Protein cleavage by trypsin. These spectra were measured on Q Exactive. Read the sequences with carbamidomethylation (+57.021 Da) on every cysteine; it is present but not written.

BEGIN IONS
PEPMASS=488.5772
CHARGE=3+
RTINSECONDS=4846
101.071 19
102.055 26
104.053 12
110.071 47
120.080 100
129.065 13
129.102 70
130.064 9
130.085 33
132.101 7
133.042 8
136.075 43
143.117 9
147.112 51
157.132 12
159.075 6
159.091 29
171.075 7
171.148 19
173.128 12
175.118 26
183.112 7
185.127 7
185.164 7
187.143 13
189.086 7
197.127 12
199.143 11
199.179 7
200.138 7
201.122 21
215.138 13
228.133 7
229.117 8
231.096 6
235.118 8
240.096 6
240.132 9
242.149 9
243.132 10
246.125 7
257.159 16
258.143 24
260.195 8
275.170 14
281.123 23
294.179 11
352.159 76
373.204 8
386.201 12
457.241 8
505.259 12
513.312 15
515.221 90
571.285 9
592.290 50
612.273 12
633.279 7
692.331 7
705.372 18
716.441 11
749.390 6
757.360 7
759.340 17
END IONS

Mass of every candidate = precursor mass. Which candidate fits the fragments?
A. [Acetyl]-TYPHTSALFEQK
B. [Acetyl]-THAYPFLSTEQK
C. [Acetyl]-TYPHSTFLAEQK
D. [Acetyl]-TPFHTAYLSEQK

The answer is B.

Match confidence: 99%
Labelled peaks: imm F 120.080, b4 515.221, b3 352.159, y1-H2O 129.102, y1 147.112, y5 592.290, imm H 110.071, imm Y 136.075, y1-NH3 130.085, imm E 102.055, y2-NH3 258.143, b2 281.123, int(LS) 201.122, imm Q 101.071, y6 705.372, b6 759.340, y2-H2O 257.159, y2 275.170, y3-H2O 386.201, int(LS-CO) 173.128, b5 612.273, y4 505.259, int(LS-H2O) 183.112, int(ST) 189.086, int(ST-H2O) 171.075, int(TE) 231.096